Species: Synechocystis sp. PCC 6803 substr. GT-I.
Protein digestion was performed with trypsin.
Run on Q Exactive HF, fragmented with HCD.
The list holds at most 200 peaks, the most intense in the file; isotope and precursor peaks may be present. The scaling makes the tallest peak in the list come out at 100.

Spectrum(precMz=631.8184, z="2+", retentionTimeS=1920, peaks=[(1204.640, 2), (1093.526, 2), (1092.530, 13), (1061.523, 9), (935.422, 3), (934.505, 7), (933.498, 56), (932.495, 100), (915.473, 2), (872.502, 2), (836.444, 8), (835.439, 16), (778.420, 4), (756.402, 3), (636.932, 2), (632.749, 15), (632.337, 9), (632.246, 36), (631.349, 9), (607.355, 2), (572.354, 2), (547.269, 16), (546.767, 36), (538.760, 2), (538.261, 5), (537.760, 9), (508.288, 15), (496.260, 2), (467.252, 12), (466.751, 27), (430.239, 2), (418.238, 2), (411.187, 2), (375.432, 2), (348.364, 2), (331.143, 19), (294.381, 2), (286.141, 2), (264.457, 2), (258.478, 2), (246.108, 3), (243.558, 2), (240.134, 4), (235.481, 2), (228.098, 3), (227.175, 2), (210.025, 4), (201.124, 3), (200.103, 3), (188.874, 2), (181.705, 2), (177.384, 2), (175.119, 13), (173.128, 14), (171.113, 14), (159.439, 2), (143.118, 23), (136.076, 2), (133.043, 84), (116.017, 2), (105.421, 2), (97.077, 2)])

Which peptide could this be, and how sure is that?
1. AVC(cam)PGGNVGYLR: 0.99

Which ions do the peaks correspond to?
* 133.04 = C(cam) immonium
* 136.08 = Y immonium
* 143.12 = a2
* 171.11 = b2
* 175.12 = y1
* 331.14 = b3
* 466.75 = y9²⁺
* 467.25 = y9²⁺+i
* 508.29 = y4
* 546.77 = y10²⁺
* 547.27 = y10²⁺+i
* 607.36 = y5
* 778.42 = y7
* 835.44 = y8
* 836.44 = y8+i
* 915.47 = y9-NH3
* 932.50 = y9
* 933.50 = y9+i
* 934.51 = y9+2i
* 1092.53 = y10
* 1093.53 = y10+i

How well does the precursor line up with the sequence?
The m/z calculates to 631.8191, so the error is -1.2 ppm.

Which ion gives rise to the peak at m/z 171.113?
The ion b2 gives the peak at m/z 171.113; it corresponds to the first 2 residues (AV), charge 1+.